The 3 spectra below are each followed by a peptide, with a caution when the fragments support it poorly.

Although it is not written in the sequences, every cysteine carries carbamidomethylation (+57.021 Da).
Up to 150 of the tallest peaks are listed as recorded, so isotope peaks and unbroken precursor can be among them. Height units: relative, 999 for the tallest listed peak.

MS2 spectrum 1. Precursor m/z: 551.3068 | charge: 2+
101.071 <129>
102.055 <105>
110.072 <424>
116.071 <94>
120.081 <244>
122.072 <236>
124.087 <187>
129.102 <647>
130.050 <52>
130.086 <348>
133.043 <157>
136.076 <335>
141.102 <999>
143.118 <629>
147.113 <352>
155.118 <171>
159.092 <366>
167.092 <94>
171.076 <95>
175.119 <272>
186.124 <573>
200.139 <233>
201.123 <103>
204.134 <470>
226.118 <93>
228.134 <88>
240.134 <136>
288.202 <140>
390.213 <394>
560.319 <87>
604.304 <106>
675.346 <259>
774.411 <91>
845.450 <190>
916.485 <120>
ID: KGDIQIWGGK
Certainty: 0.65
Alternative assignments: KGANVNEKNK (confidence 0.05)
Fragment matches (best match): Q immonium 101.071 | y1-H2O 129.102 | y1-NH3 130.086 | y1 147.113 | W immonium 159.092 | b2 186.124 | y2 204.134 | y5 560.319 | y8 916.485

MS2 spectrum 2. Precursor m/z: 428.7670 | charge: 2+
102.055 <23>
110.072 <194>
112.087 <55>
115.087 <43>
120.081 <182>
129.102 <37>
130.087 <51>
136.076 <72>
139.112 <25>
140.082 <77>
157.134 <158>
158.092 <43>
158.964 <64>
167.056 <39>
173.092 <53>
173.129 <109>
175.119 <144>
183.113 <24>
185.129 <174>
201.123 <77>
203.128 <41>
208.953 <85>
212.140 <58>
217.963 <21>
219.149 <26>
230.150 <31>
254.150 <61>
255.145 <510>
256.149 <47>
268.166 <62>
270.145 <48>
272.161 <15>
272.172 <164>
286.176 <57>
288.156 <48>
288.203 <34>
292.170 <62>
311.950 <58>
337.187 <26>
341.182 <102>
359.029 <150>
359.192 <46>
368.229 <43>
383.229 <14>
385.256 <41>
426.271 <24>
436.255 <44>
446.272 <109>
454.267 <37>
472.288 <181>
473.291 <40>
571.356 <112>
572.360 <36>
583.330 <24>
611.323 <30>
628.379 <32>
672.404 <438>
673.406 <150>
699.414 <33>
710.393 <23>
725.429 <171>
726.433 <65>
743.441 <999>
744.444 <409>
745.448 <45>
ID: LSIASIPR
Certainty: 0.90
Alternative assignments: VTIASLPR (confidence 0.05)
Monoisotopic mass: 855.5178 Da | Precursor error: +1.9 ppm | Share of listed intensity explained: 56% | Order not shown by the fragments: I3-A4
Fragment matches (best match): R-NH3 immonium 112.087 | int IA-CO 157.134 | y1-NH3 158.092 | a2 173.129 | y1 175.119 | b2-H2O 183.113 | int IA 185.129 | b2 201.123 | int SIA-H2O 254.150 | y2-NH3 255.145 | y2-NH3 13C 256.149 | int SIA 272.161 | y2 272.172 | int SIAS 359.192 | y3-NH3 368.229 | y3 385.256 | b5-H2O 454.267 | y4 472.288 | y4 13C 473.291 | y7-H2O 725.429 | y7-H2O 13C 726.433 | y7 743.441 | y7 13C 744.444 | y7 13C2 745.448

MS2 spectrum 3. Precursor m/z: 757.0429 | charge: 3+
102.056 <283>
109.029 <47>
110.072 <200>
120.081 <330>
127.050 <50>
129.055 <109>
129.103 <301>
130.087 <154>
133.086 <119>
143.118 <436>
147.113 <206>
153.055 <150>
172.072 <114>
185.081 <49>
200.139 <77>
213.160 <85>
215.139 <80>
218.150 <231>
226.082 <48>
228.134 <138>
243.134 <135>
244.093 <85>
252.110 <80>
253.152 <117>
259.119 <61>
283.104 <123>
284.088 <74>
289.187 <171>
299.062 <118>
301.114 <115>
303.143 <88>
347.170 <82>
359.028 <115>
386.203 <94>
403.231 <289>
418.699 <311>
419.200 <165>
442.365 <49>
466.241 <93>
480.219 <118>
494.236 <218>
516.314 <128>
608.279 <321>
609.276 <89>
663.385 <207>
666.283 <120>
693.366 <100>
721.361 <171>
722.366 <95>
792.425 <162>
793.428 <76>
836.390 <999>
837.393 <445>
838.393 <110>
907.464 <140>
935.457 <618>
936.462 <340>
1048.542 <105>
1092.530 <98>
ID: GAVEKSSGLAAAGLNSGGDGHSQAK
Certainty: 0.35
Fragment matches: E immonium 102.056 | H immonium 110.072 | y1-H2O 129.103 | y1-NH3 130.087 | y1 147.113 | a3 200.139 | y2 218.150 | b3 228.134

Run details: The digestion used trypsin.